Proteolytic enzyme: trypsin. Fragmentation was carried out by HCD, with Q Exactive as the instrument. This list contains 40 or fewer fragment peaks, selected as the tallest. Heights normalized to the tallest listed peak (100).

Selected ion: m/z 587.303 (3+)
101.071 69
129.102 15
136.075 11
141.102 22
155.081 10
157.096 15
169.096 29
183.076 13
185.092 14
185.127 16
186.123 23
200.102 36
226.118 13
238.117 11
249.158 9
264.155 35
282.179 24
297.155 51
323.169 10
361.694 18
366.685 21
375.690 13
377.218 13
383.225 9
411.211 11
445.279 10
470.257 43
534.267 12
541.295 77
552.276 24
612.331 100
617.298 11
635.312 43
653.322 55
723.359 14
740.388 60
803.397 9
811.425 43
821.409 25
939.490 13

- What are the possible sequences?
  SPAGPAATPAQAQAASTPR[Label:13C(6)15N(4)] [confident, 99%]

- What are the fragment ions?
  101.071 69 imm(Q)
129.102 15 unassigned
136.075 11 unassigned
141.102 22 internal PA-CO
155.081 10 internal GP
157.096 15 a2
169.096 29 internal PA
183.076 13 unassigned
185.092 14 b2
185.127 16 y1
186.123 23 unassigned
200.102 36 internal AQ
226.118 13 internal PAG
238.117 11 b3-H2O
249.158 9 unassigned
264.155 35 unassigned
282.179 24 y2
297.155 51 internal PAQ
323.169 10 internal PAGP
361.694 18 y7-H2O 2+
366.685 21 unassigned
375.690 13 unassigned
377.218 13 unassigned
383.225 9 y3
411.211 11 unassigned
445.279 10 unassigned
470.257 43 y4
534.267 12 b7-H2O
541.295 77 y5
552.276 24 b7
612.331 100 y6
617.298 11 unassigned
635.312 43 b8-H2O
653.322 55 b8
723.359 14 y7-NH3
740.388 60 y7
803.397 9 b10-H2O
811.425 43 y8
821.409 25 b10
939.490 13 y9

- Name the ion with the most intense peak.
  m/z 612.331 = y6; the last 6 residues (AASTPR), charge 1+.

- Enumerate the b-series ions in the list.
  b2, b7, b8 and b10.

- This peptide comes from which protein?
  Treacle protein (TCOF1, Q13428), residues 967 to 985.